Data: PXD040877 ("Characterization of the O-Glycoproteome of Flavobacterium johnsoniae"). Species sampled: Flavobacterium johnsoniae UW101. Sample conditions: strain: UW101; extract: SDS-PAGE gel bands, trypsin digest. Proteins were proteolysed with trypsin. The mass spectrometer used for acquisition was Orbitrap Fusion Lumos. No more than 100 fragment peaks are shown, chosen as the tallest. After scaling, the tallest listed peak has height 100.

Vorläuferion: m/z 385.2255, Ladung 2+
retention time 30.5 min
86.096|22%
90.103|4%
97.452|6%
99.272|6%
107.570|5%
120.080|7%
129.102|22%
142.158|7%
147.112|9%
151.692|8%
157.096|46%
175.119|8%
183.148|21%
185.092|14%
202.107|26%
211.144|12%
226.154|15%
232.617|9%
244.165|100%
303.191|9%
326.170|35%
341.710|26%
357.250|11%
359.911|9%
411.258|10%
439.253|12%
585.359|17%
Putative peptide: SPLDIPK
Posterior probability: 98%
Modifications: none
Elemental formula: C35H60N8O11
Precursor error: -2.2 ppm
Cleavages seen: 5 of 6
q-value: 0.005
Source protein: Glutamyl-tRNA synthetase (Fjoh_1005, A5FL88)
Protein positions: 688-694
Precursor neutral mass: 768.436 Da
Order not fixed by the main ion series: L3-D4
Identified fragments: y1 = 147.112, y2 = 244.165, y3 = 357.250, y5 = 585.359, y6²⁺ = 341.710, b2 = 185.092, y1-H2O = 129.102, y2-H2O = 226.154, a2 = 157.096, internal PL-CO = 183.148, internal PL = 211.144, internal PLD = 326.170, internal PLDI = 439.253, immonium L/I = 86.096